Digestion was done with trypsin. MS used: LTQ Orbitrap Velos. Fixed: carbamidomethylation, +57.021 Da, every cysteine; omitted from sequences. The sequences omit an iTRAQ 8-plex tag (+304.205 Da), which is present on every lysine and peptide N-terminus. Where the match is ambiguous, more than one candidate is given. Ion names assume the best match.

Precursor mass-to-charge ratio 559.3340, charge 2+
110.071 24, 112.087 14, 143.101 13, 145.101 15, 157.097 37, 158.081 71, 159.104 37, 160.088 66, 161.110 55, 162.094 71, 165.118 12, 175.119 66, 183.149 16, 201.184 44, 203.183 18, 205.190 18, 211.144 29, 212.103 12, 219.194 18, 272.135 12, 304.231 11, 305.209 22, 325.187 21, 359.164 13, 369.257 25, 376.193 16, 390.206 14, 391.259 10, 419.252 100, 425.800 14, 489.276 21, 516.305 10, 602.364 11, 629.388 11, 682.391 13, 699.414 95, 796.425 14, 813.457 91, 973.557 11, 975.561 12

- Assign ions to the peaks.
  175.12: y1 +R
376.19: y3 +SN
489.28: y4 +I
602.36: y5 +L
699.41: y6 +P
419.25: b1 +N
516.31: b2 +P
629.39: b3 +L
272.14: y2-NH3
359.16: y3-NH3
682.39: y6-NH3
391.26: a1
112.09: Imm-R-NH3
305.21: tag ion

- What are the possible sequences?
  NPLISNR (0.99)

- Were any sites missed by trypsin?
  There are none.

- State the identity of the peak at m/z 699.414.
  The ion at m/z 699.414 is y6, corresponding to the last 6 residues (PLISNR), charge 1+.

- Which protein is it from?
  MRPL25 domain-containing protein (PTTT1_LOCUS28715, A0A8J9S9B4), residues 49 to 55.

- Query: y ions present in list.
  y1, y3, y4, y5 and y6.